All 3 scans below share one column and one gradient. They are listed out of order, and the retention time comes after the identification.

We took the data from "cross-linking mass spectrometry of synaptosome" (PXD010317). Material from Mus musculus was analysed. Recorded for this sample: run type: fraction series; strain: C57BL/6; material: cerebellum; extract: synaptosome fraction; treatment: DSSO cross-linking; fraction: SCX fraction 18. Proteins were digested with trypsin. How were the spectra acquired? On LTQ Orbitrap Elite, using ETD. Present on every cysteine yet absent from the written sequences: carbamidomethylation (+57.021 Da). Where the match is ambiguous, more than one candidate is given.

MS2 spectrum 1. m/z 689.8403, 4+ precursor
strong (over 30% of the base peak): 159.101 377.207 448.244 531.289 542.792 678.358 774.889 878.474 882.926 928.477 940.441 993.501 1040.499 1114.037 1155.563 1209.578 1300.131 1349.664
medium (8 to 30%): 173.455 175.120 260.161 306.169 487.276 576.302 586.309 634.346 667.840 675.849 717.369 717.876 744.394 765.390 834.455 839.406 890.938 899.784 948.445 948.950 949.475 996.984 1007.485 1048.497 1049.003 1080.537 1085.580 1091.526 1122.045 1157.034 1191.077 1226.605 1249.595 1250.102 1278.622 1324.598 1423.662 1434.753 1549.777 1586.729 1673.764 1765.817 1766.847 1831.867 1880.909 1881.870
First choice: ELDRFSLDSEDVYSRSPAPQAAFR (prob. 0.99)
Identified fragments: 175.120 y1; 159.101 z1; 306.169 z2; 377.207 z3; 448.244 z4; 576.302 z5; 744.394 z7; 928.477 z9; 542.792 z10^2; 586.309 z11^2; 667.840 z12^2; 717.369 z13^2; 774.889 z14^2; 839.406 z15^2; 882.926 z16^2; 940.441 z17^2; 996.984 z18^2; 1040.499 z19^2; 1114.037 z20^2; 1249.595 z22^2; 260.161 c2; 531.289 c4; 678.358 c5; 765.390 c6; 878.474 c7; 993.501 c8; 1080.537 c9; 1209.578 c10; 1324.598 c11; 1423.662 c12; 1586.729 c13; 1673.764 c14; 1007.485 c17^2; 1091.526 c19^2; 1155.563 c20^2; 1191.077 c21^2; 1226.605 c22^2; 1300.131 c23^2; 1085.580 z10+1; 1434.753 z13+1; 1549.777 z14+1; 717.876 z13^2 13C; 1250.102 z22^2 13C
Eluted at 103.6 min

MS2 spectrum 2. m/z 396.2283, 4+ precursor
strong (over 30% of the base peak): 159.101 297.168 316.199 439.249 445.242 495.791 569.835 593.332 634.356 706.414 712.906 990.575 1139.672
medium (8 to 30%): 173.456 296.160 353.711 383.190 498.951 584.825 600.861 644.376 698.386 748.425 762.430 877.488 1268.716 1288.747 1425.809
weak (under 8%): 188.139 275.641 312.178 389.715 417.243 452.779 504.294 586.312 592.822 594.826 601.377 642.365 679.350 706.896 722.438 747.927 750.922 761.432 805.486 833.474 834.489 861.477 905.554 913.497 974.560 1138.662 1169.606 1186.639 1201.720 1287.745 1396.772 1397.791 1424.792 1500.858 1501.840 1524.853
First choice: AVQEHPVVLLPSHR (prob. 0.99)
Identified fragments: 312.178 y2; 159.101 z1; 296.160 z2; 383.190 z3; 593.332 z5; 297.168 z5^2; 706.414 z6; 353.711 z6^2; 805.486 z7; 452.779 z8^2; 1138.662 z10; 569.835 z10^2; 634.356 z11^2; 698.386 z12^2; 747.927 z13^2; 498.951 z13^3; 188.139 c2; 316.199 c3; 445.242 c4; 679.350 c6; 389.715 c7^2; 877.488 c8; 439.249 c8^2; 990.575 c9; 495.791 c9^2; 600.861 c11^2; 1287.745 c12; 644.376 c12^2; 1424.792 c13; 712.906 c13^2; 905.554 z8+1; 1139.672 z10+1; 1268.716 z11+1; 1396.772 z12+1
Eluted at 67.3 min

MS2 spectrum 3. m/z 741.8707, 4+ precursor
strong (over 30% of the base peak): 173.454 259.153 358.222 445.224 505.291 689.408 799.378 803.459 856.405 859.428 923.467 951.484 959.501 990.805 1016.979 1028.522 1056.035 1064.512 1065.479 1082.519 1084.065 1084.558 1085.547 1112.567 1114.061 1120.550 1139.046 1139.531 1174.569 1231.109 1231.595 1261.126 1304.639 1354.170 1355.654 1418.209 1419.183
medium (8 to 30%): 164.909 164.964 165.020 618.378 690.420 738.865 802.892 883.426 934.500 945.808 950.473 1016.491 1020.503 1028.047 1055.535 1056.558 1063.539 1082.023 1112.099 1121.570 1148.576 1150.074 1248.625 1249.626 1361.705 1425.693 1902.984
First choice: VAPCQPEGAHRQQGALQGEMNALFVQK (prob. 0.99)
Identified fragments: 259.153 z2; 358.222 z3; 505.291 z4; 618.378 z5; 689.408 z6; 803.459 z7; 934.500 z8; 1063.539 z9; 1120.550 z10; 1248.625 z11; 1361.705 z12; 951.484 z17^2; 1055.535 z19^2; 1084.065 z20^2; 1148.576 z21^2; 1261.126 z23^2; 950.473 z26^3; 445.224 c4; 799.378 c7; 856.405 c8; 1064.512 c10; 738.865 c13^2; 802.892 c15^2; 859.428 c16^2; 923.467 c17^2; 1016.491 c19^2; 1082.023 c20^2; 1139.046 c21^2; 1174.569 c22^2; 1231.109 c23^2; 1304.639 c24^2; 1354.170 c25^2; 1418.209 c26^2; 945.808 c26^3; 690.420 z6+1; 1121.570 z10+1; 1249.626 z11+1; 1902.984 z17+1; 1056.035 z19^2 13C; 1082.519 c20^2 13C; 1084.558 z20^2 13C
Eluted at 104.2 min